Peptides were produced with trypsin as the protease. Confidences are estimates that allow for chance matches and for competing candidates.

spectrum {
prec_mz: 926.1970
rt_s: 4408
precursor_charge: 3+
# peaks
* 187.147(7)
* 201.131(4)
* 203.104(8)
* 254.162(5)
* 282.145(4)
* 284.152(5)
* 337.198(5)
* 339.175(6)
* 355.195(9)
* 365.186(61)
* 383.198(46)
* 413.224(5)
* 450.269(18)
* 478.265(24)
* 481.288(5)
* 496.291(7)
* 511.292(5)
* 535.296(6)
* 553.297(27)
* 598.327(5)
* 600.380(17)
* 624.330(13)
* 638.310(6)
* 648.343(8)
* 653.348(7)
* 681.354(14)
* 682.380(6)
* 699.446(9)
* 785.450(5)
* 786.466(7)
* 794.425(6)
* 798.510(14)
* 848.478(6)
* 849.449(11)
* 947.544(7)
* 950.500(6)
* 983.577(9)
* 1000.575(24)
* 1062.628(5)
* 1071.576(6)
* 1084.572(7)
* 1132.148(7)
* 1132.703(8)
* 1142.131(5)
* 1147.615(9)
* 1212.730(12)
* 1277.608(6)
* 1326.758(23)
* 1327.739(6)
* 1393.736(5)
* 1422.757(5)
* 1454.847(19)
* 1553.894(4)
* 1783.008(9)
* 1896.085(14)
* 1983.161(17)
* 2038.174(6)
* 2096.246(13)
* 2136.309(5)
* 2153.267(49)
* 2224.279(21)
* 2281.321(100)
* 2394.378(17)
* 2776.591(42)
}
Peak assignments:
282.145 b3
355.195 a4
365.186 b4-H2O
383.198 b4
478.265 b5-H2O
496.291 b5
535.296 b6-H2O
553.297 b6
600.380 y5
624.330 b7
681.354 b8
699.446 y6
794.425 b9
798.510 y7
983.577 y9-NH3
1000.575 y9
1132.148 y22-H2O²⁺
1212.730 y11
1326.758 y12
1327.739 y12 M+1
1454.847 y13
1553.894 y14
1783.008 y16
1896.085 y17
1983.161 y18
2096.246 y19
2153.267 y20
2224.279 y21
2281.321 y22
2394.378 y23
2776.591 precursor
Proposed sequence: (-17.03)-QGLTLGAGLSLTQVKNVLSDVVSRLPK
Estimated confidence: confident
PTMs: cyclisation to pyroglutamate on the N-terminus; Formula: C123H214N34O38; Calculated monoisotopic mass: 2775.5858 Da; Intensity explained: 75%; Bonds covered: 17 of 26; Stretches of unproven order: Q1-L3, T12-Q13, V17-L18, S19-D20, S23-K27